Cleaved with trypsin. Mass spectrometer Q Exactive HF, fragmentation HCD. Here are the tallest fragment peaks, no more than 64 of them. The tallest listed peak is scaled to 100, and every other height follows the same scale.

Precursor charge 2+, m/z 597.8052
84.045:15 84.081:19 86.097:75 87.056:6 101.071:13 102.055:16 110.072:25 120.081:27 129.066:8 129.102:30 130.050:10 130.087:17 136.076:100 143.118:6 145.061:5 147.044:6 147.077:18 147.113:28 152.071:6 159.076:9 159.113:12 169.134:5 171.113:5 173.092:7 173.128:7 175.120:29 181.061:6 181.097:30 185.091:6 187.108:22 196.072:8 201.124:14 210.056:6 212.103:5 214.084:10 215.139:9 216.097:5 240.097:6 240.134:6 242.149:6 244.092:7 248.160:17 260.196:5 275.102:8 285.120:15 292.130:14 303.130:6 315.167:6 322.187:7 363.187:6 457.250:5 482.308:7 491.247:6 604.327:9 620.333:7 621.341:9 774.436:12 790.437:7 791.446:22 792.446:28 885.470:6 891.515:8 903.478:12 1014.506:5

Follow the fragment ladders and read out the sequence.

Charge 2+ and m/z 597.8052 put the neutral mass of the precursor at 1193.596 Da.

In the y series, reading runs from the C-terminus and begins at water plus a proton (19.018):
y1 147.113: +128.095 = K
y2 248.160: +101.047 = T
y3 363.187: +115.027 = D
y4 491.247: +128.060 = Q
y5 604.327: +113.080 = L/I
y7 774.436: +170.109 = a gap that fits A + V, or G + L/I (order open)
y8 903.478: +129.042 = E
Last y ion to MH+: 291.13 = a gap that fits Q + Y (order open)

Together the steps give (291.13 Da)E(170.109 Da)LQDTK, with each open stretch written as its mass. L is written for L/I.

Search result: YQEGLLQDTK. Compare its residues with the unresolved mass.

Gap 291.13 -> YQ (291.122)
Gap 170.109 -> GL (170.106)
Peptide mass: 1193.593 Da (calculated).

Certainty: 99%
Ions assigned: imm(E-H2O) 84.05, imm(K-NH3) 84.08, imm(L/I) 86.10, imm(Q) 101.07, imm(E) 102.06, y1-H2O 129.10, y1-NH3 130.09, imm(Y) 136.08, y1 147.11, y2 248.16, b2-NH3 275.10, b2 292.13, y3 363.19, y4 491.25, y5 604.33, y7 774.44, y8-H2O 885.47, y8 903.48, y9-NH3 1014.51